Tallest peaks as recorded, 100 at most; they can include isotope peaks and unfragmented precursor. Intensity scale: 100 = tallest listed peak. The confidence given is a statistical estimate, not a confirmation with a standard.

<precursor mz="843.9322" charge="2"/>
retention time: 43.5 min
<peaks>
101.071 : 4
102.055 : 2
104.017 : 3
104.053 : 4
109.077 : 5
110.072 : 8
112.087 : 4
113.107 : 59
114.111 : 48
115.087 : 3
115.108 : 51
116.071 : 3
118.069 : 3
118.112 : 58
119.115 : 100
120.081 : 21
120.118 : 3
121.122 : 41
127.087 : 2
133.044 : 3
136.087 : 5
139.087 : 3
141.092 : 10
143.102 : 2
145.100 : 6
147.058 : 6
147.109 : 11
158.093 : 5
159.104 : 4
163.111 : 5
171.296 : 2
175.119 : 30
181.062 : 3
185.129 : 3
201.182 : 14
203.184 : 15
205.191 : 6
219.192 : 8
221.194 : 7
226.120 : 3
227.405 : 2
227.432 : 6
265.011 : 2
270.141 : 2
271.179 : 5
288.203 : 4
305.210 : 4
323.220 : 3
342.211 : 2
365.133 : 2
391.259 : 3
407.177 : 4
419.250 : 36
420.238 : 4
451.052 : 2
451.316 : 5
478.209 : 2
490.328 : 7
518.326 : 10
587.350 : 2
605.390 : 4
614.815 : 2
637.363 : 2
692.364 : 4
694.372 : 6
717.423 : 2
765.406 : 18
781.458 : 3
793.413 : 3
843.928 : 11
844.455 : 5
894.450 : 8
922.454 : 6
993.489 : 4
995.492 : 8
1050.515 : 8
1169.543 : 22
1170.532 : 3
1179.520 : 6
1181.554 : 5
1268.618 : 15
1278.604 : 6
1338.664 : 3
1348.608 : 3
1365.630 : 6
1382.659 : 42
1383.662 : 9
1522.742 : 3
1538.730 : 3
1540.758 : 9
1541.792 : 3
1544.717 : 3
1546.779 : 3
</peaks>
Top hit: (+304.21)-NVC(+71.04)TEAGMFAIR
Assignment confidence: 0.90
Calculated mass: 1685.8536 Da; Bond coverage: 10 of 11; Order not fixed by the main ion series: F9-A10
Interpreted peaks:
* 175.119 = y1
* 288.203 = y2
* 694.372 = y6
* 765.406 = y7
* 894.450 = y8
* 995.492 = y9
* 1169.543 = y10
* 1268.618 = y11
* 419.250 = b1
* 518.326 = b2
* 692.364 = b3
* 793.413 = b4
* 922.454 = b5
* 993.489 = b6
* 1050.515 = b7
* 1181.554 = b8
* 158.093 = y1-NH3
* 271.179 = y2-NH3
* 342.211 = y3-NH3
* 1382.659 = b10-NH3
* 391.259 = a1
* 490.328 = a2
* 843.928 = precursor(2+)
* 185.129 = internal AI
* 102.055 = Imm-E
* 104.053 = Imm-M
* 112.087 = Imm-R-NH3
* 305.210 = cleaved tag
* 113.107 = reporter ion
* 114.111 = reporter ion
* 115.108 = reporter ion
* 118.112 = reporter ion
* 119.115 = reporter ion
* 120.118 = reporter ion
* 121.122 = reporter ion
* 1383.662 = b10-NH3 M+1

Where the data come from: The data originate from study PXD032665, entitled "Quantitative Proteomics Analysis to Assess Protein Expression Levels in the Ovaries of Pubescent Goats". Species sampled: Capra hircus. Ovarian proteins extracted, trypsin digested, iTRAQ labelled and pooled; Easy-nLC 1200 C18 nano-LC (60 min gradient) coupled to Orbitrap Exploris 480, nano-ESI positive, data-dependent acquisition with HCD. Conditions of this sample: strain: Anhui white goat; material: ovary; itraq mix: prepubertal and pubertal ovaries. Enzyme: trypsin.